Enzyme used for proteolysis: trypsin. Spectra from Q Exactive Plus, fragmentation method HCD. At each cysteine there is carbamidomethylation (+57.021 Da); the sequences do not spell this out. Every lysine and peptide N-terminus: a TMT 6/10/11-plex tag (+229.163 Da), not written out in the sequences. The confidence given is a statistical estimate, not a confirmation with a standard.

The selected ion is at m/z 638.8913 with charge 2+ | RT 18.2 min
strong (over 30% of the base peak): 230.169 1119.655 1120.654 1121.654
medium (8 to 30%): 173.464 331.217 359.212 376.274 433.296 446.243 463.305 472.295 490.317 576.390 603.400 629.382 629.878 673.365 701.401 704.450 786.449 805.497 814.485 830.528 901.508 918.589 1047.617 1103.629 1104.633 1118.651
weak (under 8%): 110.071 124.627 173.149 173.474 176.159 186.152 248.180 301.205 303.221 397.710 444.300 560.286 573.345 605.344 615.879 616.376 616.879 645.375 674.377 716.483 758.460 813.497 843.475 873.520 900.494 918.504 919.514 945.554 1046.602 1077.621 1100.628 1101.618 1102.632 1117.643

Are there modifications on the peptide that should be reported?
No modifications to list.

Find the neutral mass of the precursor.
1275.768 Da, the result of (m/z minus 1.00728) times 2.

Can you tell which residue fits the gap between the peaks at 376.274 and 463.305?
Peak-to-peak difference 87.031; matches serine (S), residue mass 87.032.

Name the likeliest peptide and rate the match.
ELTQLSK (confidence 0.90)

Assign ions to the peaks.
230.17	cleaved tag
359.21	b(1)
376.27	y(1)
805.50	y(5)
701.40	b(4)
463.31	y(2)
814.49	b(5)
576.39	y(3)
472.30	b(2)
331.22	a(1)
704.45	y(4)
901.51	b(6)
573.35	b(3)
444.30	a(2)
873.52	a(6)

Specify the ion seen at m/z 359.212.
That's b(1) at m/z 359.212, in other words the first residue (E), charge 1+.

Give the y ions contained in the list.
y1, y2, y3, y4 and y5.

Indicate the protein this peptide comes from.
26S proteasome regulatory subunit-like protein (CTHT_0003230, G0RZK0, Chaetomium thermophilum), residues 126 to 132.